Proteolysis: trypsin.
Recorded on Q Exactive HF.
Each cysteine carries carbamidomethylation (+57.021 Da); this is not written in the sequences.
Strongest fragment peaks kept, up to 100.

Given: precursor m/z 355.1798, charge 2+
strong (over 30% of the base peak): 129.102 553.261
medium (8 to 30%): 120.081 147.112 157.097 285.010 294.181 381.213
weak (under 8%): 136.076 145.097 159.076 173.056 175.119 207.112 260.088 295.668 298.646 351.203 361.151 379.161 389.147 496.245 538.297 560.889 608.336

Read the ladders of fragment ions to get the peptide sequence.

The precursor appears at m/z 355.1798 with charge 2+; its neutral mass is 708.345 Da.

Reading from the C-terminal end, the y series starts at water plus a proton (19.018):
y1 147.112: +128.094 = K
y2 294.181: +147.069 = F
y3 381.213: +87.032 = S
y4 496.245: +115.032 = D
y5 553.261: +57.016 = G
How far from the last y ion to MH+? 156.09 = perhaps R, or G + V (order unknown)

So far the sequence reads [gap 156.09]GDSFK, with masses in place of the unread parts.

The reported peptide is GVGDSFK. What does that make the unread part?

GV accounts for the 156.09 gap (calc. 156.090).
The whole peptide comes to 708.344 Da, against 708.345 measured.

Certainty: confident
Peak assignments: immonium F (120.081), a2 (129.102), y1 (147.112), b2 (157.097), internal GD (173.056), internal GDS (260.088), y2 (294.181), y3 (381.213), y4 (496.245), y5 (553.261)